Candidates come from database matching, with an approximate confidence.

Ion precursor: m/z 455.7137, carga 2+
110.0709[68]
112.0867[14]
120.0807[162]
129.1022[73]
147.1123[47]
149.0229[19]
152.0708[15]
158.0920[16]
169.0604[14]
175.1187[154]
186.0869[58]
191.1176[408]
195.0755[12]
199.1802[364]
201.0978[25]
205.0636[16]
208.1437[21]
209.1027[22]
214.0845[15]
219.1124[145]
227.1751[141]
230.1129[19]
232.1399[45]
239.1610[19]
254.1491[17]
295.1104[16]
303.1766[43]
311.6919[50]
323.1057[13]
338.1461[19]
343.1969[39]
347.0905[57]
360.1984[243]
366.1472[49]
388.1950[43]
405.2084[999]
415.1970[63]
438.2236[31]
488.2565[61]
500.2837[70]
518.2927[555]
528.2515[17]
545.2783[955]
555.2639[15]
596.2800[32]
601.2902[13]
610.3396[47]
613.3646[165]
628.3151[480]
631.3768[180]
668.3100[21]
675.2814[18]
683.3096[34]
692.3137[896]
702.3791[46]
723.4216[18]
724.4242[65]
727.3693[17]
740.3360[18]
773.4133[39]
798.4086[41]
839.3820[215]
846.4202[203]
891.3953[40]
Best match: AFM(+15.99)GQGAGR
Est. probability: 99%
Other possibilities: none
Chemical formula: C37H59N13O12S | Theoretical neutral mass: 909.4127 Da | Error: +0.2 ppm | Share of listed intensity explained: 51% | Measured neutral mass: 909.413 Da
Peak labels:
y6	545.2783
y7	692.3137
y7-CH4SO	628.3151
a2	191.1176
y4	360.1984
y8	839.3820
immonium F	120.0807
y1	175.1187
b2	219.1124
y5	488.2565
internal GQ	186.0869
b3	366.1472
y2	232.1399
y3	303.1766
y7-NH3^2	338.1461
y7-NH3	675.2814
y6-NH3	528.2515
internal M(+15.99)G	205.0636
y1-NH3	158.0920
internal FM(+15.99)	295.1104
immonium R-NH3	112.0867

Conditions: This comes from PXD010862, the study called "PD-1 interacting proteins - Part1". The origin of the sample is Mus musculus. Recorded for this sample: material: CD4+ effector T cells; extract: Strep-Tactin affinity purification of PD-1 complexes. The sample was digested using trypsin. Acquisition instrument: Orbitrap Fusion Lumos. Fragments with a clear isotope pattern were recalculated as singly charged ions.